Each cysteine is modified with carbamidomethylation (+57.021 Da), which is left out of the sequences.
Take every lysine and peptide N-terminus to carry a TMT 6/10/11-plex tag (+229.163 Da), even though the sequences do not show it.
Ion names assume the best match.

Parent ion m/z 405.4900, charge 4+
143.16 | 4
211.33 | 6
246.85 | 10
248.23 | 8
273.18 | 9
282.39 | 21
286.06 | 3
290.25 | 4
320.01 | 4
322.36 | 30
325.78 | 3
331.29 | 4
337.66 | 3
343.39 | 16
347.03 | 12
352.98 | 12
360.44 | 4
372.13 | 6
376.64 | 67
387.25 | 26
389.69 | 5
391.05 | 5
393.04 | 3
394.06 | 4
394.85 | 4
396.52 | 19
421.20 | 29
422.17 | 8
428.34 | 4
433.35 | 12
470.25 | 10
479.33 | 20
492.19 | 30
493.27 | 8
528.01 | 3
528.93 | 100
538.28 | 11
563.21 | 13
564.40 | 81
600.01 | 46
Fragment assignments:
  322.36 y2 +FR
  421.20 y3 +V
  492.19 y4 +A
  246.85 y4 2+
  563.21 y5 +A
  282.39 y5 2+
  372.13 b4 2+
  479.33 b6 2+ +LT
  528.93 b7 2+ +V
  352.98 b7 3+
  564.40 b8 2+ +A
  376.64 b8 3+
  600.01 b9 2+ +A
  433.35 b10 3+ +V
  470.25 b6-H2O 2+
  422.17 y3 isotope
  493.27 y4 isotope
Best match: HGRYLTVAAVFR 99%
PTMs: only the fixed ones; Precursor error: +0.2 ppm

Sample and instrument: The sample originates from Homo sapiens. Sample details: material: cells; health: high grade serous ovarian cancer; extract: acetyl-lysine peptide enrichment (acetylome); multiplexed conditions: cell line pairs (platinum-sensitive and resistant), carboplatin 8 h, 24 h or vehicle, plus bridge channel. Digestion enzyme: trypsin. The fragmentation method was CID, and the measurements were made on Orbitrap Fusion. Fragment masses are of low resolution, good to about 0.5 m/z.